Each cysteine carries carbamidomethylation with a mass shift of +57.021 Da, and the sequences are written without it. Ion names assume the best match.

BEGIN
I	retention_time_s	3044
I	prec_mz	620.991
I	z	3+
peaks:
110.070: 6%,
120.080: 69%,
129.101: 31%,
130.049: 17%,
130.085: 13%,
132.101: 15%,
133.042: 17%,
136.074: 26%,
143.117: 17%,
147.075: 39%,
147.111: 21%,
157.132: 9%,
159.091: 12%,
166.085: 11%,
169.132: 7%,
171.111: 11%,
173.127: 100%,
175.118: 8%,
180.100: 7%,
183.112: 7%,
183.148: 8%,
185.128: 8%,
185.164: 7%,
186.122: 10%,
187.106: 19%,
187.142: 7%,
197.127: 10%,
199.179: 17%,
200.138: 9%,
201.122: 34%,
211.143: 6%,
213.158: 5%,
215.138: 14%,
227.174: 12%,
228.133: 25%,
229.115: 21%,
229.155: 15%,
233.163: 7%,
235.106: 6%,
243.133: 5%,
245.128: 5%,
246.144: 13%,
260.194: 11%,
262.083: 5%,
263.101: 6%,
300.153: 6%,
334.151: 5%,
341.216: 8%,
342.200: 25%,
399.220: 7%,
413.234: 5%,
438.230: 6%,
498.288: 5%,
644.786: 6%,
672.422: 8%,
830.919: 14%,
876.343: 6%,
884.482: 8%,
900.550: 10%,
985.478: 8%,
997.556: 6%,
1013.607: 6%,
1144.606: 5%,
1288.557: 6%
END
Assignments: 147.111 is y1 +K | 260.194 is y2 +I | 187.142 is y3^2 +L | 672.422 is y6 +ALD | 1013.607 is y9 +LDL | 830.919 is y14^2 | 201.122 is b2 +SI | 129.101 is y1-H2O | 130.085 is y1-NH3 | 183.112 is b2-H2O | 173.127 is a2 | 300.153 is int DLA | 342.200 is int LDL | 413.234 is int LDLA | 133.042 is Imm-C(cam)
Top candidate: SICEDDKLDLALDLIK
Probability correct: 90%
Modified residues: only the fixed ones; Molecular formula: C80H137N19O29S; Theoretical neutral mass: 1859.9550 Da; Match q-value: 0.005; Neutral mass: 1859.951 Da

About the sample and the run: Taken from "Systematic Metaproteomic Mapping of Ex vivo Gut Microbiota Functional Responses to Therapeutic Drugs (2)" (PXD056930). Sample details: organism: human gut metagenome; material: feces (ex vivo cultured gut microbiota). Digestion was done with trypsin. Note that the data were acquired on Orbitrap Exploris 480 with HCD fragmentation.